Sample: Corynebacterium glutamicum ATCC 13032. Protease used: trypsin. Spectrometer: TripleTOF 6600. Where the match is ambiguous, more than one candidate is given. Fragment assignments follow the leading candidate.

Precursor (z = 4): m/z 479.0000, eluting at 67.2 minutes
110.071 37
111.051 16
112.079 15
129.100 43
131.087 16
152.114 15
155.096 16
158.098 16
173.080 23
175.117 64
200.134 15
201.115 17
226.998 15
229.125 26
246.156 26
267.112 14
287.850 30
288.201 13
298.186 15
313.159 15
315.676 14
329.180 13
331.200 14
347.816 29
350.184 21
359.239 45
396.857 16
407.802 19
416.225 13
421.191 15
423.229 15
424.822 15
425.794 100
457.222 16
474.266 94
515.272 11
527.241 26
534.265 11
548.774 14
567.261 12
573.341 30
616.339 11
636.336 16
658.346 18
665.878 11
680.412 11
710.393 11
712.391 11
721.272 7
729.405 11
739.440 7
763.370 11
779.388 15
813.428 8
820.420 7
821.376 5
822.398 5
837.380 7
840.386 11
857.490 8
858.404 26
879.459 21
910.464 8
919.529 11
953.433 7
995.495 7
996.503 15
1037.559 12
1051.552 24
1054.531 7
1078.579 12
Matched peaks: {"y1 +R": 175.117, "y2 +A": 246.156, "y3 +L": 359.239, "y4 +D": 474.266, "y5 +V": 573.341, "y14 2+": 813.428, "b6": 658.346, "b8 +AE": 858.404, "b9 +H": 995.495, "b10 2+ +T": 548.774, "y2-NH3": 229.125, "y9-H2O": 1037.559, "b5-H2O": 527.241, "AKE internal": 329.180, "imm(H)": 110.071}
First choice: TDAKEIAEHTMLVDLAR (confidence 0.99)
Modified residues: none
Molecular formula: C81H137N23O28S
Theoretical neutral mass: 1911.9724 Da
Cleavages seen: 10 of 16
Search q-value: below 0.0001
Protein match: Anthranilate synthase component 1 (trpE, P06557)
Position in protein: 350-366
Order not shown by the fragments: T1-A3, K4-I6, A7-E8, M11-L12